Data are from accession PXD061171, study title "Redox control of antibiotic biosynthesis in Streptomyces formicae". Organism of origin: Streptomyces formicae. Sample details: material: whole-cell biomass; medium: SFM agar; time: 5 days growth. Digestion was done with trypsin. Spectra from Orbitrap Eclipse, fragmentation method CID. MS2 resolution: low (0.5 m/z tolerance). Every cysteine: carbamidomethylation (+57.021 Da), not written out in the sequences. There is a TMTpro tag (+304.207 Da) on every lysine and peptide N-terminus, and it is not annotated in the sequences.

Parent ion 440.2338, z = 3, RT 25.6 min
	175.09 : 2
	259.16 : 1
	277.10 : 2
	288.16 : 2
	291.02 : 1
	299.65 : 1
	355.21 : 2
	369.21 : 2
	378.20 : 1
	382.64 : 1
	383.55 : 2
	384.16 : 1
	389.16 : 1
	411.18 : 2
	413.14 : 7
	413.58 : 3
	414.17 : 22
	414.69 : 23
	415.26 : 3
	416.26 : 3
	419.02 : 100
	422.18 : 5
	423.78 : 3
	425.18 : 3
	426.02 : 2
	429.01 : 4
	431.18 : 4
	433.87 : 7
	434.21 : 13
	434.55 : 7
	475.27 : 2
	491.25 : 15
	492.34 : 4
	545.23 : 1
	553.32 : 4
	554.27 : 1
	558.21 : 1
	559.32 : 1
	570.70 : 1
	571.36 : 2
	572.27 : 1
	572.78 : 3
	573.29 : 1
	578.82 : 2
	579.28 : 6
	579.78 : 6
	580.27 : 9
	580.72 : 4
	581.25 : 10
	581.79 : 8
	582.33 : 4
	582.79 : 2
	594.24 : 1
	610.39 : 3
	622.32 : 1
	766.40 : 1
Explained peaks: y1 175.09 | y2 288.16 | y3 416.26 | y5 610.39 | b1 434.21 | b2 581.25 | b4 766.40 | b7²⁺ 572.78
Interpretation: EM(ox)QGHQIR (0.90)
PTMs: oxidation on M2
Error: +0.9 ppm
Protein match: CBS domain-containing protein (KY5_1907c, A0A291Q607)
Location: 93-100
Neutral mass: 1317.680 Da